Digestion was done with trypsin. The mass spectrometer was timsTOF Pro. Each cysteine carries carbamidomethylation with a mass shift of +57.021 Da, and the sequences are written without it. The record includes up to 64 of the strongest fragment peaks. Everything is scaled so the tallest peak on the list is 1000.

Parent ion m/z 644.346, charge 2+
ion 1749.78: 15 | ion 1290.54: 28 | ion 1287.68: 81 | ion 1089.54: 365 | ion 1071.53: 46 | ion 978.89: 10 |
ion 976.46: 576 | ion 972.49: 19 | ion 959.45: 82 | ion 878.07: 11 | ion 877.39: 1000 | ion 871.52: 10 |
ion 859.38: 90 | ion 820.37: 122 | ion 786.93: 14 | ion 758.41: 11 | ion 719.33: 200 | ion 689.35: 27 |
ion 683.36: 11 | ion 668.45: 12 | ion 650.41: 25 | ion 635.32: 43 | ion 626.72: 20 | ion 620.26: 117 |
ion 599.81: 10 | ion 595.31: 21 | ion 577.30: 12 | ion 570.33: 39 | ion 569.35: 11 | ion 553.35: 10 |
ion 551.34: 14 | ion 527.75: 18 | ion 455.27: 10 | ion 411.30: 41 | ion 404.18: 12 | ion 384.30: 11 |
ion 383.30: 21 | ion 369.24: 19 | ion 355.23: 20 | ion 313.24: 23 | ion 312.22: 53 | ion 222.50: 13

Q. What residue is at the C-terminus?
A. R = arginine.

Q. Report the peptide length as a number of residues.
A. A total of 12 residues.

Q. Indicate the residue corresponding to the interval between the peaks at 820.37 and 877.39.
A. The spacing of 57.02 matches glycine (G), whose residue mass is 57.02.

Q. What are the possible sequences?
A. VVIVGTVTDDNR
Certainty: very strong

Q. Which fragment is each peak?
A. 877.39 y8, 976.46 y9, 1089.54 y10, 719.33 y6, 820.37 y7, 620.26 y5, 859.38 y8-H2O, 959.45 y9-NH3, 1287.68 p, 312.22 b3, 1071.53 y10-H2O, 411.30 b4, 650.41 b7-H2O, 383.30 a4, 369.24 VIVG internal, 551.34 b6-H2O, 404.18 y3

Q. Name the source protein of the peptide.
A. Large ribosomal subunit protein uL15/eL18 domain-containing protein (PDIGIT_LOCUS7644, A0A9W4UDU9), residues 84 to 95.

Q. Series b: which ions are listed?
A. b3 and b4.

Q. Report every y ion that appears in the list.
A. y3, y5, y6, y7, y8, y9 and y10.